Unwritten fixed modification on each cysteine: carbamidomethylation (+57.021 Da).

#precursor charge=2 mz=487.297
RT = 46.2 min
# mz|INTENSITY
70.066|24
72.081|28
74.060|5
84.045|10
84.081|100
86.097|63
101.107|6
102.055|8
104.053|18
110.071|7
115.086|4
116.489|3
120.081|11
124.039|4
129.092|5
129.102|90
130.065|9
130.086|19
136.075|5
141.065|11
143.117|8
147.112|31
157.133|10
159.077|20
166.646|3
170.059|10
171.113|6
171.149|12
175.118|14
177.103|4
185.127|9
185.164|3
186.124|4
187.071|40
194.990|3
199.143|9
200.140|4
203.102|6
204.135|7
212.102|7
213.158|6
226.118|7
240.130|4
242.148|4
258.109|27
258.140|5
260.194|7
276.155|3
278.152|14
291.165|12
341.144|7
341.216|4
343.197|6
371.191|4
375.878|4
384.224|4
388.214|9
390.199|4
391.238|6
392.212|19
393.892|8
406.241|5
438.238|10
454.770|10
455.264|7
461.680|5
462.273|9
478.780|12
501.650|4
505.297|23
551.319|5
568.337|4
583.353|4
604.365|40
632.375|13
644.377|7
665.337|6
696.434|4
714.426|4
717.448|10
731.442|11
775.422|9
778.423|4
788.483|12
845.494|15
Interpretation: KNVGLALMK - 0.99
Modifications: none; Calculated monoisotopic mass: 972.5790 Da; Intensity explained: 45%; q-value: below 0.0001; Protein: Aminomethyltransferase (gcvT, A0ABN3ZFM5); Protein positions: 323-331
Annotated peaks:
  84.081 imm. K-NH3
  129.102 y1-H2O
  86.097 imm. L/I
  147.112 y1
  72.081 imm. V
  130.086 y1-NH3
  104.053 imm. M
  845.494 y8
  278.152 y2
  632.375 y6
  478.780 precursor-NH3^2+
  731.442 y7
  462.273 y4
  226.118 b2-NH3
  101.107 a1
  391.238 y3
  583.353 b6
  384.224 NVGL internal
  714.426 y7-NH3
  696.434 b7
  341.216 VGLA internal
  242.148 GLA internal
Likely co-fragmented peptide: GEAIVITSGK, charge 2, m/z 487.78; its peaks: b2 187.071, y2 204.135, b3 258.109, y3 291.165, b4 371.191, y4 392.212, y5 505.297, y6 604.365, y7 717.448, y8 788.483

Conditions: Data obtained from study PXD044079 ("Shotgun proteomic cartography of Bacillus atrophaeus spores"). The sample was sourced from Bacillus atrophaeus ATCC 9372. Conditions of this sample: strain: ATCC 9372; material: spores; extract: SDS-PAGE single band, trypsin digest. The peptides come from proteins digested with trypsin. What were the spectra measured on? Q Exactive HF.